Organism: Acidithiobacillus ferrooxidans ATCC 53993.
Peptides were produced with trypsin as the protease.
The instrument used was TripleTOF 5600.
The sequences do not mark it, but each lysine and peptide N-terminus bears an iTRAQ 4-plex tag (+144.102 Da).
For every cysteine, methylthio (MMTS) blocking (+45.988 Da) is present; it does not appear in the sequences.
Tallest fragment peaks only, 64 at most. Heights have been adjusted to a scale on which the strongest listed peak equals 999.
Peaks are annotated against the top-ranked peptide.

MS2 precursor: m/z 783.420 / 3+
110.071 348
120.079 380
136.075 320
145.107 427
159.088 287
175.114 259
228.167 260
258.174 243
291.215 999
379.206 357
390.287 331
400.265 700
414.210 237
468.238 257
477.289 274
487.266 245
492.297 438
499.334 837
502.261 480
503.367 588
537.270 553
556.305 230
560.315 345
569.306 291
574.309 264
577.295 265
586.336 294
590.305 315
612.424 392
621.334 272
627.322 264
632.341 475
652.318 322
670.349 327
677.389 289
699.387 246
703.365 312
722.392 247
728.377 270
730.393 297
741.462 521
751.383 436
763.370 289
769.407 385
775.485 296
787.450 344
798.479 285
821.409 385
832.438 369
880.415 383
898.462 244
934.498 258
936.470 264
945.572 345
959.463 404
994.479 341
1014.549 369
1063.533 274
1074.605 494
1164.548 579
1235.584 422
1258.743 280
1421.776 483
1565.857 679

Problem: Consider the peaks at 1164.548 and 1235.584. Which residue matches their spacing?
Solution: The two peaks differ by 71.036; this matches alanine (A), residue mass 71.037.

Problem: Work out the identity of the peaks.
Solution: 120.079 = F immonium; 145.107 = intact tag; 400.265 = b3; 499.334 = b4; 537.270 = y5; 612.424 = b5; 741.462 = b6; 751.383 = y7; 798.479 = b7; 880.415 = y8; 1014.549 = b9; 1164.548 = y11; 1235.584 = y12

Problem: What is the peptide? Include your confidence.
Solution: IAAVLEGTDVAGLNEVDAGSFR
Reliability: firm

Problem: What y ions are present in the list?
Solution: y5, y7, y8, y11 and y12.